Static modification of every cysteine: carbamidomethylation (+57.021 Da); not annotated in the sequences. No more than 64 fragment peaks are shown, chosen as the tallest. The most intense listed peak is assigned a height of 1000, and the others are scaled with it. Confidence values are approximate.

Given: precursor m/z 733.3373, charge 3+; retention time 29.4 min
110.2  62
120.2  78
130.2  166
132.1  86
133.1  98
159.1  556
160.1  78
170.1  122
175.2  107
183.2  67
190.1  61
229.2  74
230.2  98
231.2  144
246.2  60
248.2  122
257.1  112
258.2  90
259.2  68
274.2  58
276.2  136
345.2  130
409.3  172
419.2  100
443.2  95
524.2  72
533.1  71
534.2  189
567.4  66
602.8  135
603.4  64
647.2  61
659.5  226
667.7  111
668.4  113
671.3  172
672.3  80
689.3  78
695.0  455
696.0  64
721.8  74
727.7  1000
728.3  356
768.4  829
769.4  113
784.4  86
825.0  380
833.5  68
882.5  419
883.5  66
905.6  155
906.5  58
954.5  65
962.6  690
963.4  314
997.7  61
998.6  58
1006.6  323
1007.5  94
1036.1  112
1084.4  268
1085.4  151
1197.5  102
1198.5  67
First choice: WSDGSMSLHLGNEIFDAYR 0.99
Precursor mass error: +0.1 ppm | Intensity explained: 36% | Bond coverage: 12 of 18 | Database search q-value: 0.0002 | Neutral mass: 2196.990 Da
Assignments: 727.7 parent-H2O+++, 159.1 immonium W, 1006.6 y18++, 1084.4 y9, 409.3 y3, 671.3 y5, 905.6 y16++, 1085.4 y9 isotope, 667.7 y11++, 175.2 y1, 1197.5 y10, 784.4 y6, 672.3 y5 isotope, 120.2 immonium F, 524.2 y4, 533.1 b5, 833.5 y14++, 1198.5 y10 isotope, 110.2 immonium H, 997.7 y18-H2O++, 246.2 a2, 274.2 b2

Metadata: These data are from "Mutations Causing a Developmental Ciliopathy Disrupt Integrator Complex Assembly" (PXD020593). Species listed for the study: Drosophila melanogaster and Homo sapiens. Conditions of this sample: strain: S2. Enzyme used for proteolysis: trypsin. The instrument used was Orbitrap Fusion. Expect fragment mass errors of up to 0.5 m/z.